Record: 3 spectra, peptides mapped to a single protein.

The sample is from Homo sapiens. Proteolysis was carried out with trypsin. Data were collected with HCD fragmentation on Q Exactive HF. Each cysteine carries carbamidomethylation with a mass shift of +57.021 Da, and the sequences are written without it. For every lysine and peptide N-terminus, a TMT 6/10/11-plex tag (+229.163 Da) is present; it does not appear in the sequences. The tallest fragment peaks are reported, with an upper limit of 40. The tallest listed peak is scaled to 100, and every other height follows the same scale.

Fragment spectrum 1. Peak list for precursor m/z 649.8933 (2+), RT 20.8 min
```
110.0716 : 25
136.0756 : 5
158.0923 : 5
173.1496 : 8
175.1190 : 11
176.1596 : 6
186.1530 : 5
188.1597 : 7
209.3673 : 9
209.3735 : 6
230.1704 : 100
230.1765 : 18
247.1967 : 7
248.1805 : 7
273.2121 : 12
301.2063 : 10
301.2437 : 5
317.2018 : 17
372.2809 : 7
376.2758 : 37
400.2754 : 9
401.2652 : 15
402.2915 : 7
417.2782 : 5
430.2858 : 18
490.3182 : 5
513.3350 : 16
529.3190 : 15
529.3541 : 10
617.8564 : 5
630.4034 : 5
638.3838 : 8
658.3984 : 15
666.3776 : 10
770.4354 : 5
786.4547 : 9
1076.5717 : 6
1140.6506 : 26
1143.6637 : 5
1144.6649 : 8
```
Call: SLVEQHK
Estimated probability: 0.99
Competing matches: n/a
Identified fragments: imm H 110.0716, cleaved tag 230.1704, b1 317.2018, y1 376.2758, a2 402.2915, b2 430.2858, y2 513.3350, b3 529.3541, a4 630.4034, b4 658.3984, y4 770.4354, b5 786.4547

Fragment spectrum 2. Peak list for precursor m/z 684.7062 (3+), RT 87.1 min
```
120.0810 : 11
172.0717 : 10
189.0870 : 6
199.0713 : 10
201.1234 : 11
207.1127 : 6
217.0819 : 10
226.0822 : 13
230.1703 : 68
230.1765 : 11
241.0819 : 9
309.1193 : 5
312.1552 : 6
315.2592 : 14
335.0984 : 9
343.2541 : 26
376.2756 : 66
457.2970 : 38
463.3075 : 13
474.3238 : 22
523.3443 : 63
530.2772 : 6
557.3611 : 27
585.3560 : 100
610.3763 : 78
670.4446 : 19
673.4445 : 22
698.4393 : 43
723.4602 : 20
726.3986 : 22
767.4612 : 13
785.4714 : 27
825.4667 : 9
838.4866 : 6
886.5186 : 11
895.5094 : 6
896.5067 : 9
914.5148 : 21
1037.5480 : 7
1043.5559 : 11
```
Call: INQLSEENGDLSFK
Estimated probability: 0.99
Competing matches: n/a
Identified fragments: imm F 120.0810, internal-NG 172.0717, internal-SE-CO 189.0870, internal-SE-H2O 199.0713, internal-LS 201.1234, internal-SE 217.0819, cleaved tag 230.1703, a1 315.2592, b1 343.2541, y1 376.2756, b2 457.2970, y2 523.3443, a3 557.3611, b3 585.3560, y3 610.3763, a4 670.4446, b4 698.4393, y4 723.4602, b5-H2O 767.4612, b5 785.4714, y5 838.4866, a6 886.5186, y6 895.5094, b6-H2O 896.5067, b6 914.5148, b7 1043.5559

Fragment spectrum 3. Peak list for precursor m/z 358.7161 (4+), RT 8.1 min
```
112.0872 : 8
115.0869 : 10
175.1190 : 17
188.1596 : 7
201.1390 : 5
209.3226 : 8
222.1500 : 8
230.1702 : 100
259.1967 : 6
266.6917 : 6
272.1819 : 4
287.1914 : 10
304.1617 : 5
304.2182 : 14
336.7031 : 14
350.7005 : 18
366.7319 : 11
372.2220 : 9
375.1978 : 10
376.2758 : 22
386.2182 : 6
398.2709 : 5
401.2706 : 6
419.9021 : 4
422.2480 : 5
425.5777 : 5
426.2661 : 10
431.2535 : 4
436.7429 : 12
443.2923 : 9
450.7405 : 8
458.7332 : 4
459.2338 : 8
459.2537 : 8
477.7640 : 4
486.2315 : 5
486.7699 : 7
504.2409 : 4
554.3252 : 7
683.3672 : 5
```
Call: GRQEAERK
Estimated probability: 0.99
Competing matches: n/a
Identified fragments: imm R-NH3 112.0872, b2 2+ 222.1500, cleaved tag 230.1702, a1 259.1967, y2 2+ 266.6917, b1 287.1914, b4 2+ 350.7005, y4 2+ 366.7319, y1 376.2758, b5 2+ 386.2182, y5-H2O 2+ 422.2480, b2-NH3 426.2661, y5 2+ 431.2535, b2 443.2923, b6 2+ 450.7405, internal-EAER 486.2315, y6-NH3 2+ 486.7699, b3-NH3 554.3252, b4-NH3 683.3672

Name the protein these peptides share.
Nuclear mitotic apparatus protein 1 (NUMA1, Q14980).